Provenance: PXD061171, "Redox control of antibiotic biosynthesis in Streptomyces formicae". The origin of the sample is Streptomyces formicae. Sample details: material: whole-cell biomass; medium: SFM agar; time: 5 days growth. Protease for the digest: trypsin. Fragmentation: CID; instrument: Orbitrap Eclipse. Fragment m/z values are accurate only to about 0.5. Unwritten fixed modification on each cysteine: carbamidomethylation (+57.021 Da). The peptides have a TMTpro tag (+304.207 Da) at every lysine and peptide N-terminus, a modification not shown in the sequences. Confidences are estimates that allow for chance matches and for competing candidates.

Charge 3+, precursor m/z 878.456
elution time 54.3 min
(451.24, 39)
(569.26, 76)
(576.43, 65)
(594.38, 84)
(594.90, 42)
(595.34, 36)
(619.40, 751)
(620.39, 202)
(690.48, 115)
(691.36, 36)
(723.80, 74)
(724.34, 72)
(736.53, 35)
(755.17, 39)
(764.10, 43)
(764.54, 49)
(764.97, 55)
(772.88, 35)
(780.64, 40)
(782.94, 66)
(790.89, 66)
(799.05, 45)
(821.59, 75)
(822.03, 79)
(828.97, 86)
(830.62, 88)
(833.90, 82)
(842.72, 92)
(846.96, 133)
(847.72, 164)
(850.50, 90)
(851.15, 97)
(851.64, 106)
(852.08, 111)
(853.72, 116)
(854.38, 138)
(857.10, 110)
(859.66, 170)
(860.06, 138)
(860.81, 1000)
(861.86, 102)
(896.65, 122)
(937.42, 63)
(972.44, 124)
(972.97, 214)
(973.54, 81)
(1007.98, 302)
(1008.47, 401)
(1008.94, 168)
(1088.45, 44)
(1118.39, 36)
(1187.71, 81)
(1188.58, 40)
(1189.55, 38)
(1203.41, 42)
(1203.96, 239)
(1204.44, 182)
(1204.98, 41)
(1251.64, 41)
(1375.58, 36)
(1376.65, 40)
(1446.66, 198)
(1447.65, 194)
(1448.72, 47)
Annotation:
* 451.24 = y1
* 576.43 = b3
* 594.38 = y9²⁺
* 619.40 = y3
* 620.39 = y3 M+1
* 690.48 = y4
* 691.36 = y4 M+1
* 723.80 = b13²⁺
* 799.05 = b15-H2O²⁺
* 851.64 = y15²⁺
* 1008.47 = b19²⁺
* 1118.39 = b9
* 1187.71 = y9
* 1188.58 = y9 M+1
* 1375.58 = b12
* 1446.66 = b13
* 1447.65 = b13 M+1
Top hit: AAEPTASDAAADAPAEEAAPAK
Probability correct: 90%
Close rivals: none close
Mods: only the fixed ones; Monoisotopic mass: 2632.3477 Da; Share of listed intensity explained: 32%; Bond coverage: 8 of 21; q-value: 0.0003; Source protein: Ribonuclease E (KY5_2715c, A0A291Q8D8); Location: 1242-1263; Protein's organism: Streptomyces formicae; Order not fixed by the main ion series: A1-E3, P4-S7, D8-A9, A10-D12, P14-A18, P20-A21